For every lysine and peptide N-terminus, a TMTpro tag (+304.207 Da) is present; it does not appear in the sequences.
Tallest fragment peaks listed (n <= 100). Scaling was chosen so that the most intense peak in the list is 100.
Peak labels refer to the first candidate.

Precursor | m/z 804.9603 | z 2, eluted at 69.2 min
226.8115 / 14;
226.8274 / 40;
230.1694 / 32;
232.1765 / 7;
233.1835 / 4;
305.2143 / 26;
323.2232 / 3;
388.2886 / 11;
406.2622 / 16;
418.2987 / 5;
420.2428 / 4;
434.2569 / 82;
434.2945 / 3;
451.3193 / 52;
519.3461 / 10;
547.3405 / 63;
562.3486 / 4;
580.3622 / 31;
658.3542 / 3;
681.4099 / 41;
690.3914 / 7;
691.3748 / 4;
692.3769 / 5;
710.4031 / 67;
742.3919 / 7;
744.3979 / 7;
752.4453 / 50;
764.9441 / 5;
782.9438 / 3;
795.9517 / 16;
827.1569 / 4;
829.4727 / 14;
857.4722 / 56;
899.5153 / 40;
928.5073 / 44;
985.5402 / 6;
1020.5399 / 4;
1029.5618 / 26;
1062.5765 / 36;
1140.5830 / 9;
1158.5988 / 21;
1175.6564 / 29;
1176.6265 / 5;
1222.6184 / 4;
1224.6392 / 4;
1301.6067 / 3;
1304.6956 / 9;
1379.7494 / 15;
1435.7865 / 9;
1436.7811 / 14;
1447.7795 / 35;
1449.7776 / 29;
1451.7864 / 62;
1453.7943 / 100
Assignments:
  451.3193 y1
  580.3622 y2
  681.4099 y3
  752.4453 y4
  899.5153 y5
  1062.5765 y6
  1175.6564 y7
  434.2569 b1
  547.3405 b2
  710.4031 b3
  857.4722 b4
  928.5073 b5
  1029.5618 b6
  1158.5988 b7
  434.2945 y1-NH3
  562.3486 y2-H2O
  1140.5830 b7-H2O
  406.2622 a1
  519.3461 a2
  829.4727 a4
  795.9517 parent-H2O²⁺
  305.2143 whole tag
Interpretation: ELYFATEK
ID confidence: 0.99
Chemical formula: C63[13C]14H119N11[15N]4O21
Calculated monoisotopic mass: 1607.9056 Da
Share of listed intensity explained: 61%
Bond coverage: 7 of 7
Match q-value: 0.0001
Observed mass: 1607.906 Da
Residues whose order the peaks leave open: none

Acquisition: The digesting enzyme was trypsin. The data come from Orbitrap Fusion Lumos.